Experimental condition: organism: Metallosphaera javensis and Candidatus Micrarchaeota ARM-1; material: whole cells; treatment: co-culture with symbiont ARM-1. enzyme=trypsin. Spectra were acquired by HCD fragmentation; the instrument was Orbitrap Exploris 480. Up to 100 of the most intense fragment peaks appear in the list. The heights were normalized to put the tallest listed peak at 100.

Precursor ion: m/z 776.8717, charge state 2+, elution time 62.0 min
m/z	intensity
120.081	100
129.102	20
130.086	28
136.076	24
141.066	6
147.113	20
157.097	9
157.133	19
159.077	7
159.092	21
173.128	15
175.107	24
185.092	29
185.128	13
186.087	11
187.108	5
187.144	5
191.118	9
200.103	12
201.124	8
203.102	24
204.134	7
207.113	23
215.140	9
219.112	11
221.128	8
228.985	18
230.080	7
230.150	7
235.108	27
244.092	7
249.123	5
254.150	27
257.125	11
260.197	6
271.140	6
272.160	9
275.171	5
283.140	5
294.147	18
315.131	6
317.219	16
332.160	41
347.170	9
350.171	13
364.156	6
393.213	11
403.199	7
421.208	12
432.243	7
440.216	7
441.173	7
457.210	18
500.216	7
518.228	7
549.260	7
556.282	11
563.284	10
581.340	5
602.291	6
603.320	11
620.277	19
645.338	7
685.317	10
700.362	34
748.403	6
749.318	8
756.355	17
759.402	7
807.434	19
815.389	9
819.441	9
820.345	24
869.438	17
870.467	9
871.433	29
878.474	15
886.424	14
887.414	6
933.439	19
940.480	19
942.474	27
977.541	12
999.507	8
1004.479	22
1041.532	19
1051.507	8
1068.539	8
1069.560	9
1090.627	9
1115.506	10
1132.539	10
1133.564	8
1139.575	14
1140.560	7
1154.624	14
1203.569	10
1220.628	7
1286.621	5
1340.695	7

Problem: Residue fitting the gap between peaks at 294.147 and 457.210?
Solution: The peaks are 163.063 apart, matching tyrosine (Y) with residue mass 163.063.

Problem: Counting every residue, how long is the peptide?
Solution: Residue count: 13.

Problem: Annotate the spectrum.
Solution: 147.11 is y1, 294.15 is y2, 457.21 is y3, 620.28 is y4, 749.32 is y5, 820.35 is y6, 933.44 is y7, 1004.48 is y8, 1132.54 is y9, 1203.57 is y10, 602.29 is y10++, 203.10 is b2, 350.17 is b3, 421.21 is b4, 549.26 is b5, 129.10 is y1-H2O, 130.09 is y1-NH3, 230.15 is y2-CH4SO, 685.32 is y5-CH4SO, 756.36 is y6-CH4SO, 869.44 is y7-CH4SO, 940.48 is y8-CH4SO, 1068.54 is y9-CH4SO, 1115.51 is y9-NH3, 1139.58 is y10-CH4SO, 185.09 is b2-H2O, 332.16 is b3-H2O, 403.20 is b4-H2O, 175.11 is a2, 393.21 is a4, 271.14 is int AQA, 347.17 is int FAQ, 120.08 is Imm-F, 136.08 is Imm-Y

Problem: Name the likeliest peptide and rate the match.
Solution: TTFAQALAEYYM[Oxidation]K
Confidence in the match: 99%

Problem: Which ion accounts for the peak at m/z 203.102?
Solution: Assignment for m/z 203.102: b2, i.e. the first 2 residues (TT), charge 1+.